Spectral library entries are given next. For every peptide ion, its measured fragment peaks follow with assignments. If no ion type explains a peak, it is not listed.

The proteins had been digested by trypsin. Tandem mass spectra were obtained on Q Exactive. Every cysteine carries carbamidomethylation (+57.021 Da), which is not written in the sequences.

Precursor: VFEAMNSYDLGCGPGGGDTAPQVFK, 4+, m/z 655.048
120.0809; 50 immonium F / 127.0865; 11 int. GP-CO / 129.1020; 17 y1-H2O / 130.0860; 8 y1-NH3
133.0427; 14 immonium C(cam) / 136.0757; 77 immonium Y / 147.1125; 19 y1 / 155.0812; 15 int. GP
184.0717; 10 int. NS-H2O / 198.1239; 6 int. PQ-CO / 201.1232; 12 int. DL-CO / 202.0826; 9 int. NS
212.1028; 13 int. GPG / 218.0590; 7 int. GC / 219.1492; 48 a2 / 226.1184; 34 int. PQ
229.1187; 8 int. DL / 230.0778; 6 int. GGD / 247.1440; 28 b2 / 269.1241; 6 int. GPGG
294.1814; 26 y2 / 309.6843; 24 y5^2+ / 325.1870; 29 int. PQV / 333.1230; 6 int. MNS
348.1556; 18 int. FEA / 366.1317; 6 int. SYD / 376.1871; 20 b3 / 384.1517; 33 int. PGGGD
393.2498; 20 y3 / 447.2248; 20 b4 / 480.1702; 7 int. NSYD / 578.2603; 9 b5
587.2997; 18 y12^2+ / 606.8051; 8 y13-H2O^2+ / 615.8108; 10 y13^2+ / 618.3607; 100 y5
689.3998; 18 y6 / 692.3074; 6 b6 / 761.3290; 7 b7-H2O / 779.3367; 7 b7
790.4456; 17 y7 / 962.4965; 13 y9 / 1019.5140; 16 y10 / 1057.4310; 13 b9
1076.5376; 13 y11 / 1173.5876; 12 y12
Match confidence: 0.99

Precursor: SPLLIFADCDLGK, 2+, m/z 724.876
120.0807; 24 immonium F / 129.1018; 25 y1-H2O / 147.1127; 13 y1 / 157.0971; 28 a2
185.0920; 35 b2 / 204.1342; 15 y2 / 280.1654; 17 b3-H2O / 298.1764; 100 b3
317.2176; 18 y3 / 411.2602; 36 b4 / 432.2451; 20 y4 / 524.3448; 18 b5
592.2746; 31 y5 / 707.3013; 17 y6 / 778.3400; 23 y7 / 925.4132; 39 y8
1038.4934; 50 y9 / 1151.5819; 23 y10
Match confidence: 0.99

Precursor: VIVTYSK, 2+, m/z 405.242
129.1023; 31 y1-H2O / 130.0866; 11 y1-NH3 / 136.0759; 24 immonium Y / 147.1130; 28 y1
173.1287; 21 int. VT-CO / 183.1130; 3 int. VT-H2O / 185.1651; 100 a2 / 201.1234; 14 int. VT
213.1598; 24 b2 / 216.1342; 12 y2-H2O / 223.1077; 3 int. YS-CO / 234.1451; 48 y2
237.1238; 7 int. TY-CO / 247.1075; 2 int. TY-H2O / 251.1031; 4 int. YS / 265.1182; 3 int. TY
296.1967; 4 int. IVT-H2O / 314.2078; 4 int. IVT / 334.1400; 3 int. TYS-H2O / 352.1509; 3 int. TYS
379.1980; 2 y3-H2O / 397.2089; 27 y3 / 451.2203; 2 int. VTYS / 498.2564; 32 y4
579.3129; 11 y5-H2O / 597.3245; 57 y5 / 710.4099; 12 y6
Match confidence: 0.99

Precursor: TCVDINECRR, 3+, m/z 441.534
112.0870; 5 immonium R-NH3 / 133.0429; 10 immonium C(cam) / 175.1191; 19 y1 / 187.1076; 3 int. VD-CO
201.1232; 13 int. DI-CO / 215.1023; 6 int. VD / 228.1344; 8 int. IN / 229.1185; 6 int. DI
232.1116; 21 int. CV-CO / 234.0907; 10 a2 / 246.1289; 15 y3^2+ / 260.1064; 5 int. CV
262.0854; 17 b2 / 343.1617; 4 int. DIN / 359.1588; 5 y5-NH3^2+ / 367.6726; 9 y5^2+
375.1336; 6 int. CVD / 415.7001; 5 y6-NH3^2+ / 424.2135; 100 y6^2+ / 473.2151; 3 y7-NH3^2+
474.2234; 6 y3-NH3 / 481.7270; 70 y7^2+ / 491.2528; 3 y3 / 522.7490; 3 y8-NH3^2+
531.2613; 93 y8^2+ / 602.7630; 8 y9-NH3^2+ / 603.2665; 11 y4-NH3 / 611.2761; 50 y9^2+
717.3091; 22 y5-NH3 / 830.3928; 7 y6-NH3 / 945.4187; 16 y7-NH3
Match confidence: 0.99